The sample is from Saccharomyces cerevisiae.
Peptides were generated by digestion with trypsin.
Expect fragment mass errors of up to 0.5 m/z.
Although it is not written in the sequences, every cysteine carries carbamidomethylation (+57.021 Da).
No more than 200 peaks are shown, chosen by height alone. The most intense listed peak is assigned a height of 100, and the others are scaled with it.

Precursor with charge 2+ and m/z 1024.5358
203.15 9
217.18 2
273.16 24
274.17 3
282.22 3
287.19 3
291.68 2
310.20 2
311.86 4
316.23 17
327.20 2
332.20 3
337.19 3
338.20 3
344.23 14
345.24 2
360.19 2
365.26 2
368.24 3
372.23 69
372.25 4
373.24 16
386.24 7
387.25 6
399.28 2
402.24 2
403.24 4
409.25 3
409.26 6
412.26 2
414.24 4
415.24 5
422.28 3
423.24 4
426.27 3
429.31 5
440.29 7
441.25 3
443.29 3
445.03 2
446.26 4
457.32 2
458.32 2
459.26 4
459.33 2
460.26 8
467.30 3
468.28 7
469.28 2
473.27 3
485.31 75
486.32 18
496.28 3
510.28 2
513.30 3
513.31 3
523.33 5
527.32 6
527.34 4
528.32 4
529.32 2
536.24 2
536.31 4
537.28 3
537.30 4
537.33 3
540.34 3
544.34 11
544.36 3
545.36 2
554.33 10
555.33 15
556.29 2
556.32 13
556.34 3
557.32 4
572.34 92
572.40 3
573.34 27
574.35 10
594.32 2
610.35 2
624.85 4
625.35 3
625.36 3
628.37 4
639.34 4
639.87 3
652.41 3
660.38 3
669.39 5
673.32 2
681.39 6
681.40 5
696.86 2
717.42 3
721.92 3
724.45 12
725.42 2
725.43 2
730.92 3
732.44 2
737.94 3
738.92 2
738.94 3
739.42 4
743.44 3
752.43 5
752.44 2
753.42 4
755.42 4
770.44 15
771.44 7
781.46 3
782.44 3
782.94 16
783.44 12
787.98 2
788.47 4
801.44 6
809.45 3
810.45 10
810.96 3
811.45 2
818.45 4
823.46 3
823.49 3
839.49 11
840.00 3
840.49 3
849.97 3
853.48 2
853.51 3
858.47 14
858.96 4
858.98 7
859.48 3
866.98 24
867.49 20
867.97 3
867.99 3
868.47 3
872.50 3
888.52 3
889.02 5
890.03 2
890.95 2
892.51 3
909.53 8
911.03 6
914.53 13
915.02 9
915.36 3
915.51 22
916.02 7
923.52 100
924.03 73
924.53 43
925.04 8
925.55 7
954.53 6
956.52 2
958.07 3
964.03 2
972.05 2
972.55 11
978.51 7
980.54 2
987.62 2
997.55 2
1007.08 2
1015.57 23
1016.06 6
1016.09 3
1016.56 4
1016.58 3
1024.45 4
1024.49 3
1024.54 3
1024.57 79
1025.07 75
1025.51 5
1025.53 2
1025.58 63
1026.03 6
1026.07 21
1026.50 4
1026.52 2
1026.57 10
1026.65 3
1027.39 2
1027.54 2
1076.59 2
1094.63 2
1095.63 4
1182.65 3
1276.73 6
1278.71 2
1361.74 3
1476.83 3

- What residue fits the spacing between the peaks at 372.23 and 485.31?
  Between the peaks lies a gap of 113.08, matching leucine or isoleucine (L/I), for which the residue mass is 113.08.

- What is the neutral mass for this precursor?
  First m/z − 1.00728, then × 2: 2047.057 Da.

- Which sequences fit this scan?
  - SNAVLSPTPQVTEHGTIIPS - 0.99

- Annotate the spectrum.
  203.15 -> y2, 316.23 -> y3, 429.31 -> y4, 724.45 -> y7, 853.51 -> y8, 954.53 -> y9, 1278.71 -> y12, 1476.83 -> y14, 924.03 -> y18++, 273.16 -> b3, 372.23 -> b4, 485.31 -> b5, 572.34 -> b6, 669.39 -> b7, 770.44 -> b8, 867.49 -> b9, 1094.63 -> b11, 810.45 -> b16++, 866.98 -> b17++, 923.52 -> b18++, 1361.74 -> y13-H2O, 467.30 -> b5-H2O, 468.28 -> b5-NH3, 554.33 -> b6-H2O, 555.33 -> b6-NH3, 652.41 -> b7-NH3, 752.43 -> b8-H2O, 978.51 -> b10-NH3, 1076.59 -> b11-H2O, 344.23 -> a4, 457.32 -> a5, 544.34 -> a6, 839.49 -> a9, 1015.57 -> p-H2O++, 469.28 -> b5-NH3 iso1, 486.32 -> b5 iso1, 556.29 -> b6-NH3 iso1, 725.42 -> y7 iso1, 771.44 -> b8 iso1

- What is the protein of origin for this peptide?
  Protein MAM3 (MAM3, Q12296), residues 470 to 489.

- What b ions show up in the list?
  b3, b4, b5, b6, b7, b8, b9, b11, b16, b17 and b18.

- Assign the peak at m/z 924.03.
  The peak at m/z 924.03 comes from y18++, that is, the last 18 residues (AVLSPTPQVTEHGTIIPS), charge 2+.